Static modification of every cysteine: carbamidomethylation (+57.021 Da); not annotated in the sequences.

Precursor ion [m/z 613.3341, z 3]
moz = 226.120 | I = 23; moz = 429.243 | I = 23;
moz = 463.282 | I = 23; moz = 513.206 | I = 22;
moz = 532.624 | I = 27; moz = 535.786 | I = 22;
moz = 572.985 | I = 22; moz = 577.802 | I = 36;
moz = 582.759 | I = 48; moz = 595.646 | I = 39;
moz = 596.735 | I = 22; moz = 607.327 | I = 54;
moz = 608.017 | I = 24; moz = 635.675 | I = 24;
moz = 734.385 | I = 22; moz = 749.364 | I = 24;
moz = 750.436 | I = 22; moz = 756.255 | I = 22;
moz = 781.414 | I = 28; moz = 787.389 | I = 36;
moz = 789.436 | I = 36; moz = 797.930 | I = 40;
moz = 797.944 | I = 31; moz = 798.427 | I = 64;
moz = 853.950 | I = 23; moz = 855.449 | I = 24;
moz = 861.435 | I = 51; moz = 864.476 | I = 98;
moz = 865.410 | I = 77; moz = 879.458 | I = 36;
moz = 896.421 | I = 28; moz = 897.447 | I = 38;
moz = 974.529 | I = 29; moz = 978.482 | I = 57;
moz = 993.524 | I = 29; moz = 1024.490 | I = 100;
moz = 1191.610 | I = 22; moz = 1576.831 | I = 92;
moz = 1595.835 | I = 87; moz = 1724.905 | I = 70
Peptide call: IFEKLDVENTIEIFK, probability 90%
Elemental formula: C86H136N18O26 | Theoretical neutral mass: 1836.9873 Da | Backbone bonds with an ion: 5 of 14 | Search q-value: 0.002 | Neutral mass: 1836.980 Da | Order not fixed by the main ion series: E3-V7, T10-K15
Peak identities:
b9-18^2: 535.786
precursor-18^3: 607.327
y6: 750.436
y13^2: 789.436
y14-18^2: 853.950
y7: 864.476
b8: 974.529
y8: 993.524
y14: 1724.905

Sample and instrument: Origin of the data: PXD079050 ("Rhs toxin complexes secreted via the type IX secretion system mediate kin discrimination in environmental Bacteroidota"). The biological source of the sample is Chryseobacterium nematophagum. Conditions of this sample: material: culture supernatant (secreted proteins); time: overnight culture; extract: TCA precipitation. Cleaved with trypsin. Measured on timsTOF HT.